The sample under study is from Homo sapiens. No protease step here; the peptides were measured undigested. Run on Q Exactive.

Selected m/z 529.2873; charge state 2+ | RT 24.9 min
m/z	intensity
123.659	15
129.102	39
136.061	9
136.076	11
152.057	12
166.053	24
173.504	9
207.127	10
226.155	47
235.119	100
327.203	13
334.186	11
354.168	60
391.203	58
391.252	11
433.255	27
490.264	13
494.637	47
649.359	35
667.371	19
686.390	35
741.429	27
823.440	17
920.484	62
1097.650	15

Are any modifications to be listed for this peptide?
Yes, it has oxidation on M9.

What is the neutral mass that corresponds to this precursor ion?
M = (m/z − 1.00728) × 2 = 1056.560 Da.

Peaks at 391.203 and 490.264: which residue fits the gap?
Taking the difference yields 99.061, in agreement with valine (V), residue mass 99.068.

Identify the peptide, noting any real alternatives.
HPHPVVPKM(ox)
Confidence: 0.99

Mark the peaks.
166.053,y1
207.127,a2
226.155,int(PK)
235.119,b2
327.203,y3-CH4SO
334.186,b6++
354.168,b3-H2O
391.203,y3
433.255,int(HPVV)
490.264,y4
649.359,b6-H2O
667.371,b6
686.390,y6
823.440,y7
920.484,y8